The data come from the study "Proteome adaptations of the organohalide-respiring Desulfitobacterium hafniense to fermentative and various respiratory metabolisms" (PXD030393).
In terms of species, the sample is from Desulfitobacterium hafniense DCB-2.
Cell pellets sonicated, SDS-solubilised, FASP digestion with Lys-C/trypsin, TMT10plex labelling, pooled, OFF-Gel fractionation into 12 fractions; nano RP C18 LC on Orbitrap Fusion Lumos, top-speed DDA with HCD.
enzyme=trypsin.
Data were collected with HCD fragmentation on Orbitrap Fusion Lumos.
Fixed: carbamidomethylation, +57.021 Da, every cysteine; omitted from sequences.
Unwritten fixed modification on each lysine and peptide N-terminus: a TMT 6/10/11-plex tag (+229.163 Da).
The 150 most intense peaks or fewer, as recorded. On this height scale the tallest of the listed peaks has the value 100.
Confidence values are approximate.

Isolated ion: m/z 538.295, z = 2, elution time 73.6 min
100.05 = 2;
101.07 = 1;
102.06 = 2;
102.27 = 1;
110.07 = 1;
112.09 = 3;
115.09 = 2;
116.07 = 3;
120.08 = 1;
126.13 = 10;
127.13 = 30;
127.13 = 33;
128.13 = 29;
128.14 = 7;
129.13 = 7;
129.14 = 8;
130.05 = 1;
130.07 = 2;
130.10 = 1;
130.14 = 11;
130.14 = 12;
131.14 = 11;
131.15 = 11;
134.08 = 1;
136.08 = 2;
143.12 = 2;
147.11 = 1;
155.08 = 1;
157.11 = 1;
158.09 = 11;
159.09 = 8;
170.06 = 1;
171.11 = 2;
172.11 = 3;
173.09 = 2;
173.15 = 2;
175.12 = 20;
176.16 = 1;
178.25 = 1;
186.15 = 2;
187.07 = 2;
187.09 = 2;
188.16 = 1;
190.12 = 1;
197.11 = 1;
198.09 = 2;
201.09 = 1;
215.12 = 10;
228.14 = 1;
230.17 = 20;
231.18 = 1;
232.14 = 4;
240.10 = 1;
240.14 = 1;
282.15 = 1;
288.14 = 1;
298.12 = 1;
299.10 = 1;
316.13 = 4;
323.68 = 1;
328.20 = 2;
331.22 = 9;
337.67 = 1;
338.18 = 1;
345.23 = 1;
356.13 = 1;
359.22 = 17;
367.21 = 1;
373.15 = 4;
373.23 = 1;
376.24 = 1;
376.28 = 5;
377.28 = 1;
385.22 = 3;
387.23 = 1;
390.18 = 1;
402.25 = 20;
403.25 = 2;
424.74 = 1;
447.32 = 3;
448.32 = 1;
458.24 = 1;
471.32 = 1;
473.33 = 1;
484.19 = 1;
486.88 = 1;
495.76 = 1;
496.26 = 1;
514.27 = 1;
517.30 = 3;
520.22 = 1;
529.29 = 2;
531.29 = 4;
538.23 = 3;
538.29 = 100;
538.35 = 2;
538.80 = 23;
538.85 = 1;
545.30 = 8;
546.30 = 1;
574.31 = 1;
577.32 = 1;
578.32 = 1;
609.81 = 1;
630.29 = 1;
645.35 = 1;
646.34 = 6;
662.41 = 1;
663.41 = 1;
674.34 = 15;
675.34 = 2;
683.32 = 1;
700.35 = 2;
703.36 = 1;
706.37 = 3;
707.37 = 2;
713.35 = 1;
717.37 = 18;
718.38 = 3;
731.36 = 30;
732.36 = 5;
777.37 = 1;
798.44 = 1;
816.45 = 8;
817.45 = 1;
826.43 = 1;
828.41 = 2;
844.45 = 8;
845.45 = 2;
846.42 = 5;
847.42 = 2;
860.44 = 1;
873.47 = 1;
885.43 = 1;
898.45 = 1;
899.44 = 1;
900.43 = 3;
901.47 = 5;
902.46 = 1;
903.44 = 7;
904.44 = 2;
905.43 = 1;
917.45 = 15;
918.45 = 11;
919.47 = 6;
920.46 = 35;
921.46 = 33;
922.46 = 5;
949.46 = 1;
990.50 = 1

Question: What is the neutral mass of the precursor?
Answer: A neutral mass of 1074.575 Da follows from (m/z − 1.00728) × 2.

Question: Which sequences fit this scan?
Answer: EWEGLGR (0.99)

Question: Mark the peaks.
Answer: {"102.06": "E immonium", "112.09": "R-NH3 immonium", "126.13": "reporter", "127.13": "reporter", "127.13": "reporter", "128.13": "reporter", "128.14": "reporter", "129.13": "reporter", "129.14": "reporter", "130.14": "reporter", "130.14": "reporter", "131.14": "reporter", "131.15": "reporter", "143.12": "internal GL-CO", "157.11": "y1-H2O", "158.09": "y1-NH3", "159.09": "W immonium", "171.11": "internal GL", "175.12": "y1", "187.07": "internal EG", "215.12": "y2-NH3", "228.14": "internal GLG", "230.17": "whole tag", "231.18": "whole tag 13C", "232.14": "y2", "288.14": "internal WE-CO", "298.12": "internal WE-H2O", "316.13": "internal WE", "328.20": "y3-NH3", "331.22": "a1", "345.23": "y3", "359.22": "b1", "373.15": "internal WEG", "385.22": "y4-NH3", "402.25": "y4", "403.25": "y4 13C", "514.27": "y5-NH3", "517.30": "a2", "529.29": "prec-H2O^2+", "531.29": "y5", "538.29": "prec^2+", "538.80": "prec^2+ 13C", "545.30": "b2", "546.30": "b2 13C", "646.34": "a3", "674.34": "b3", "675.34": "b3 13C", "700.35": "y6-NH3", "703.36": "a4", "713.35": "b4-H2O", "717.37": "y6", "718.38": "y6 13C", "731.36": "b4", "732.36": "b4 13C", "816.45": "a5", "817.45": "a5 13C", "826.43": "b5-H2O", "844.45": "b5", "845.45": "b5 13C", "873.47": "a6", "901.47": "b6"}

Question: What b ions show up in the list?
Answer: b1, b2, b3, b4, b5 and b6.